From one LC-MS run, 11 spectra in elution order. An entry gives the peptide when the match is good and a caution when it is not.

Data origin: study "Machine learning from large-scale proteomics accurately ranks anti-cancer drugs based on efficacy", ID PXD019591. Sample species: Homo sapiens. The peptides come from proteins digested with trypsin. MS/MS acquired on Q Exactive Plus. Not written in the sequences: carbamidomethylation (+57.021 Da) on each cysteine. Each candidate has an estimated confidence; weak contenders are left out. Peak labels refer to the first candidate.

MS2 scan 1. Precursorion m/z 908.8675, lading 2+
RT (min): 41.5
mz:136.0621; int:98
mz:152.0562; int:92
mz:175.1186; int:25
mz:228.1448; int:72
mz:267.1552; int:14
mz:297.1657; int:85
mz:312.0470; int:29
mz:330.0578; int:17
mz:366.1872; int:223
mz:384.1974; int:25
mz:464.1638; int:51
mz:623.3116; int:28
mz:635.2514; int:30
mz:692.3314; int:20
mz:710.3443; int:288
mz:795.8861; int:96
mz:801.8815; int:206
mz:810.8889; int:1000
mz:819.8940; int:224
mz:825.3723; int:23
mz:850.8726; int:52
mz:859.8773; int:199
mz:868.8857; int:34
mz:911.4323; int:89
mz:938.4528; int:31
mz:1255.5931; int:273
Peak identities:
y_1 +R	175.12
y_5	623.31
y_6 +S	710.34
y_7 +D	825.37
y_8 +I	938.45
y_11 +PGY	1255.59
b_2 +RA	228.14
y_6-H2O	692.33
b_3-H3PO4	297.17
b_4-H3PO4	464.16
precursor-H3PO4(2+)	859.88
Suggested sequence: RAS(+79.97)S(+79.97)PGYIDSPTYSR
Chance of being right: 0.98
Mass error: -1.4 ppm
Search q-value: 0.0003
Taxon: Homo sapiens

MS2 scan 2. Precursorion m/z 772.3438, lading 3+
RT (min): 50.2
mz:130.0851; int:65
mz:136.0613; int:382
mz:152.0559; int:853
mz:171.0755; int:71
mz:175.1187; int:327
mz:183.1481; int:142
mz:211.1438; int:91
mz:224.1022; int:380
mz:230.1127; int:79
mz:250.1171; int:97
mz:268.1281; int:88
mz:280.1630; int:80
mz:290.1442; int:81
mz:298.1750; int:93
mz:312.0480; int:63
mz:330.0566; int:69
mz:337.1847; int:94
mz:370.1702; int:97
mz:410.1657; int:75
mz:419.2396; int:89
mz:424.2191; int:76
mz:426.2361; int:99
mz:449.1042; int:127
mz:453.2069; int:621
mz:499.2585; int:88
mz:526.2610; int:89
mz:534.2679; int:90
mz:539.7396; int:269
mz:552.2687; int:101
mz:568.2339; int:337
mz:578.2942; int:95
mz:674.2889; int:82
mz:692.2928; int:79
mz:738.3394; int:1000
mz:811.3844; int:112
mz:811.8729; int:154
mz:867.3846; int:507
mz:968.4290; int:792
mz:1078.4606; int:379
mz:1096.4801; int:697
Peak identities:
y_1 +R	175.12
y_2 +D	290.14
y_3 +Y	453.21
y_4 +D	568.23
y_6 +GL	738.34
y_7 +E	867.38
y_8 +T	968.43
y_9 +Q	1096.48
y_15(2+)	811.38
y_9-H2O(2+)	539.74
b_2-H3PO4	171.08
b_3-H3PO4	268.13
int. PL-CO	183.15
int. PL	211.14
int. QT	230.11
int. PLS-H2O	280.16
int. PLS	298.18
int. PSAN	370.17
int. PLSQ	426.24
int. PSANGV	526.26
Suggested sequence: ST(+79.97)PLSQPSANGVQTEGLDYDR
Chance of being right: 0.45
Could also be: S(+79.97)TPLSQPSANGVQTEGLDYDR, probability 0.20; STPLS(+79.97)QPSANGVQTEGLDYDR, probability 0.20; STPLSQPS(+79.97)ANGVQTEGLDYDR, probability 0.10
The peaks do not settle the modification site.
Taxon: Homo sapiens

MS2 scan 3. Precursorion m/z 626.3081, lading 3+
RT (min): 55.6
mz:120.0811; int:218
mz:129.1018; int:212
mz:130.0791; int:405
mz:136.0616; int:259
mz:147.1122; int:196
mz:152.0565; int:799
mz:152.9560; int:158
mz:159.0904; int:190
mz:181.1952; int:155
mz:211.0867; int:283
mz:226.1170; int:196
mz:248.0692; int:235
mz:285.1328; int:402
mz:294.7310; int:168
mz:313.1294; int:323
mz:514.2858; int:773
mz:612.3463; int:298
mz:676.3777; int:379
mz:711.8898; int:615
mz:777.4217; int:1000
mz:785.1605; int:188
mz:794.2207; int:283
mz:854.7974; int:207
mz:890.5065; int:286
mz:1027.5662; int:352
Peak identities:
y_1 +K	147.11
y_7	777.42
y_8 +L	890.51
y_9 +H	1027.57
y_9(2+)	514.29
y_11(2+) +PV	612.35
y_13(2+) +GA	676.38
y_14(2+) +A	711.89
y_1-H2O	129.10
int. GAP	226.12
imm F	120.08
imm W	159.09
Suggested sequence: T(+79.97)SWAGAPVHLGQGQFLK
Chance of being right: 0.45
Could also be: TS(+79.97)WAGAPVHLGQGQFLK, probability 0.45
The peaks do not settle the modification site.
Taxon: Homo sapiens

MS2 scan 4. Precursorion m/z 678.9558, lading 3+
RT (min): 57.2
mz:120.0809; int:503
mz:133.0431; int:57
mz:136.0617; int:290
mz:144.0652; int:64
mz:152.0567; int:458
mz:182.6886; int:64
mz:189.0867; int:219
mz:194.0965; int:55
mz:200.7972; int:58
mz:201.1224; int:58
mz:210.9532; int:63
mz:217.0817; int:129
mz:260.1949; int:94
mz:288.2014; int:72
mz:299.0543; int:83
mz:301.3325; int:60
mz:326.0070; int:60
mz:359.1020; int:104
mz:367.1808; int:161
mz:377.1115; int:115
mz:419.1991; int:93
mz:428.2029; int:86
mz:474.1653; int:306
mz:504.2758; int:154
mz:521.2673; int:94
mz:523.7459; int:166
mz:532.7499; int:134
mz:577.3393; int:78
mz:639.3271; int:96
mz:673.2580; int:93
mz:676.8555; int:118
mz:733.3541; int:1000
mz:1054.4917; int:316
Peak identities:
y_2 +LK	260.19
y_6	733.35
y_6(2+)	367.18
y_9 +SSF	1054.49
b_2 +DT	217.08
b_3 +C	377.11
b_3-H2O	359.10
b_6-H3PO4	673.26
a_2	189.09
int. IS	201.12
int. PCTD	474.17
imm F	120.08
imm C(cam)	133.04
Suggested sequence: DTCVQS(+79.97)PISSFPCTDLK
Chance of being right: 0.85
Mass error: -1.0 ppm
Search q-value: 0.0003
Taxon: Homo sapiens

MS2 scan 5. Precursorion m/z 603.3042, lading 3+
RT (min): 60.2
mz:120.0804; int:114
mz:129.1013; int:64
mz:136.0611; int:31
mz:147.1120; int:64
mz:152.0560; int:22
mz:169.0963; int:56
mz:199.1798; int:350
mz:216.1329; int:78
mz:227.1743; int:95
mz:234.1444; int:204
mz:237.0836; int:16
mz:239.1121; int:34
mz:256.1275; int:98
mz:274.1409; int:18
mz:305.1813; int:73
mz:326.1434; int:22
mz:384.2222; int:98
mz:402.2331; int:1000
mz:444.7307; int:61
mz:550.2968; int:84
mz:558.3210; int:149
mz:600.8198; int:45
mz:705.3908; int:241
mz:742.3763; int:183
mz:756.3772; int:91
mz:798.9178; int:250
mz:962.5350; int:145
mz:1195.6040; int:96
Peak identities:
y_1 +K	147.11
y_2 +S	234.14
y_3 +A	305.18
y_4 +P	402.23
y_6 +GV	558.32
y_7 +F	705.39
y_10 +SAV	962.54
y_11(2+) +H	550.30
y_12(2+) +T	600.82
b_2 +IL	227.17
y_1-H2O	129.10
y_2-H2O	216.13
y_4-H2O	384.22
y_15-H3PO4(2+)	742.38
y_16-H3PO4(2+)	798.92
a_2	199.18
int. PA	169.10
int. TH	239.11
int. PAS	256.13
int. THS	326.14
imm F	120.08
Suggested sequence: ILS(+79.97)DVTHSAVFGVPASK
Chance of being right: 0.98
Mass error: -0.5 ppm
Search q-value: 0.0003
Taxon: Homo sapiens

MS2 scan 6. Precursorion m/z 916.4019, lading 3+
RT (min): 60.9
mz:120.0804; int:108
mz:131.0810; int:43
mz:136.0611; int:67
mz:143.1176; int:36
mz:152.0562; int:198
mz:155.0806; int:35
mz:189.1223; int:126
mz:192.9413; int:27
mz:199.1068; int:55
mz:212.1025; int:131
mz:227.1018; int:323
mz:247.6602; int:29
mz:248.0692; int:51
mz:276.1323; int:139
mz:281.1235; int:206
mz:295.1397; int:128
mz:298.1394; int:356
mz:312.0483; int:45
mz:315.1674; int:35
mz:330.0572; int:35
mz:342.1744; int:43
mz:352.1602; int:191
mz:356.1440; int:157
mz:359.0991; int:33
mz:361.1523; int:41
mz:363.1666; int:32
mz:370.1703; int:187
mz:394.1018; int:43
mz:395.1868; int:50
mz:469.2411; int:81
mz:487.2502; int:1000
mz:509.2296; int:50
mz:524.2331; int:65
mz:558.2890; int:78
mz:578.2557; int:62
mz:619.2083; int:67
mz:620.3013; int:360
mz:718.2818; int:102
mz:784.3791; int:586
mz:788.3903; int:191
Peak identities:
y_2 +AV	189.12
y_6	487.25
y_7 +A	558.29
y_9 +PE	784.38
b_2 +FQ	276.13
b_3 +S	363.17
y_4-H2O	315.17
y_6-H2O	469.24
int. PGG	212.10
int. EPA	298.14
int. PEE	356.14
int. SCL	361.15
int. PGGSA	370.17
int. PES(+79.97)	394.10
int. PEAPGG	509.23
int. PEEPA	524.23
int. PES(+79.97)PQ	619.21
int. PES(+79.97)PQV	718.28
imm F	120.08
Suggested sequence: FQSCLSPEEPAPES(+79.97)PQVPEAPGGSAV
Chance of being right: 0.55
Could also be: FQSCLS(+79.97)PEEPAPESPQVPEAPGGSAV, probability 0.05
The peaks do not settle the modification site.

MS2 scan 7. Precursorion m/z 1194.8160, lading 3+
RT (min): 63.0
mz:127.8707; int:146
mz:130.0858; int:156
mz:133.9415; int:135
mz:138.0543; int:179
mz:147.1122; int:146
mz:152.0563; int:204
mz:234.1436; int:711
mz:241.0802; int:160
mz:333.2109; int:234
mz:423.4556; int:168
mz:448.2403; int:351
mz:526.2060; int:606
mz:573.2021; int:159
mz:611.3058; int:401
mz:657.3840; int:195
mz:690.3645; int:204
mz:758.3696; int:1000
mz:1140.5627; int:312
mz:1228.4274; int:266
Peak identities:
y_1 +K	147.11
y_2 +S	234.14
y_3 +V	333.21
y_4 +D	448.24
y_5 +Y	611.31
y_6 +F	758.37
y_10	1140.56
b_4	526.21
y_1-NH3	130.09
Suggested sequence: DCLHPEDYDTLQEENDETAS(+79.97)PADVFYDVSK
Chance of being right: 0.75
Could also be: DCLHPEDYDTLQEENDET(+79.97)ASPADVFYDVSK, probability 0.10; DCLHPEDYDT(+79.97)LQEENDETASPADVFYDVSK, probability 0.05
The peaks do not settle the modification site.
Taxon: Homo sapiens

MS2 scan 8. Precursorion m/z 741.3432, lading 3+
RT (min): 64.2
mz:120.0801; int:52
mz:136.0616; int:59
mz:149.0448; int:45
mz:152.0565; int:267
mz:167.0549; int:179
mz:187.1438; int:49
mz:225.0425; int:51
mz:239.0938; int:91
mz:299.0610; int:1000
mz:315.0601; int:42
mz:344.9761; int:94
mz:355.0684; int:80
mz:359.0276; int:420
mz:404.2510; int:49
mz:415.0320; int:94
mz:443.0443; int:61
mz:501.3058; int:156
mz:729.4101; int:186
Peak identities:
y_4	404.25
y_5 +P	501.31
y_7 +DL	729.41
a_2	187.14
imm F	120.08
Suggested sequence: TLQRLS(+79.97)S(+79.97)GFDDIDLPSAVK
Chance of being right: 0.25
Could also be: T(+79.97)LQRLSS(+79.97)GFDDIDLPSAVK, probability 0.15; T(+79.97)LQRLS(+79.97)SGFDDIDLPSAVK, probability 0.15
The peaks do not settle the modification site.

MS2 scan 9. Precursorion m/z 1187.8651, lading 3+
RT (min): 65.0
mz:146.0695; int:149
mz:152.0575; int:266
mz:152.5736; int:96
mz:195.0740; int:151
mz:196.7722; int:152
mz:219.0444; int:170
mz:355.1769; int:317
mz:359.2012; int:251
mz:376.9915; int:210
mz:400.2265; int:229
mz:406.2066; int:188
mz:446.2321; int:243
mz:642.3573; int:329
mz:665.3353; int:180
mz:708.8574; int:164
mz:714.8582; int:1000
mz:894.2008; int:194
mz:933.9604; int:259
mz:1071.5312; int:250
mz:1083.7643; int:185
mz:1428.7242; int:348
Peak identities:
y_3 +PSR	359.20
y_4 +S	446.23
y_6 +PV	642.36
y_11	1071.53
y_14 +PPY	1428.72
y_14(2+)	714.86
y_19-NH3(2+)	933.96
Suggested sequence: SS(+79.97)PGLYTS(+79.97)PGQDSLQPTAVSPPYGGDISPVSPSR
Chance of being right: 0.15
Could also be: SS(+79.97)PGLYTSPGQDSLQPTAVS(+79.97)PPYGGDISPVSPSR, probability 0.05; SSPGLYTS(+79.97)PGQDSLQPTAVS(+79.97)PPYGGDISPVSPSR, probability 0.05
The peaks do not settle the modification site.

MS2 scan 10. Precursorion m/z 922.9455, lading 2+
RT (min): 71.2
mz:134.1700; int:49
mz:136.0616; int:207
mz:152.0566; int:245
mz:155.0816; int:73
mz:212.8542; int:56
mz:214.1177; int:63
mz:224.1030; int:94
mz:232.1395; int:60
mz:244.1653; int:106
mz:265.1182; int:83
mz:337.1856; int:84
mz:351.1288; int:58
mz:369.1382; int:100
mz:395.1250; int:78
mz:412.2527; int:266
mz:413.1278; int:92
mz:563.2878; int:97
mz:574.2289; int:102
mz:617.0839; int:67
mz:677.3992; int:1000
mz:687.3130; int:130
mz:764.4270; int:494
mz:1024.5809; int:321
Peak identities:
y_2 +PK	244.17
y_4 +PA	412.25
y_7 +PPA	677.40
y_8 +S	764.43
y_10 +FL	1024.58
b_4-H3PO4	369.14
int. PG	155.08
int. PAPA	337.19
Suggested sequence: (-17.03)-QSST(+79.97)PGSLFLSPPAPAPK
Chance of being right: 0.60
Could also be: (-17.03)-QSS(+79.97)TPGSLFLSPPAPAPK, probability 0.15; (-17.03)-QSSTPGS(+79.97)LFLSPPAPAPK, probability 0.10; (-17.03)-QS(+79.97)STPGSLFLSPPAPAPK, probability 0.05
The peaks do not settle the modification site.
Taxon: Homo sapiens

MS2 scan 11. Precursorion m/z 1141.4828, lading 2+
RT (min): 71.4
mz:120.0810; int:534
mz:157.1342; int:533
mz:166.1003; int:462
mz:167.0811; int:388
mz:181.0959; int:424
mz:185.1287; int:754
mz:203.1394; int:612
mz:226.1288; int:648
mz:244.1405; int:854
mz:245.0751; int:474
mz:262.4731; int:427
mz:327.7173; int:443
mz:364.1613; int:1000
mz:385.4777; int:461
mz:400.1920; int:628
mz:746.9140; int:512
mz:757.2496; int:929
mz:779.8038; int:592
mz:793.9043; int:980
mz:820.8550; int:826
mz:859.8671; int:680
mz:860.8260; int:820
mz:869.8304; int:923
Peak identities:
y_2 +AL	203.14
b_7	757.25
y_2-H2O	185.13
b_2-H3PO4	226.13
b_4-H3PO4	400.19
Suggested sequence: RS(+79.97)SSSGDQSSDSLNS(+79.97)PTLLAL
Chance of being right: 0.20
Could also be: RSS(+79.97)SSGDQSSDSLNS(+79.97)PTLLAL, probability 0.10; RSSS(+79.97)SGDQSSDSLNS(+79.97)PTLLAL, probability 0.10
The peaks do not settle the modification site.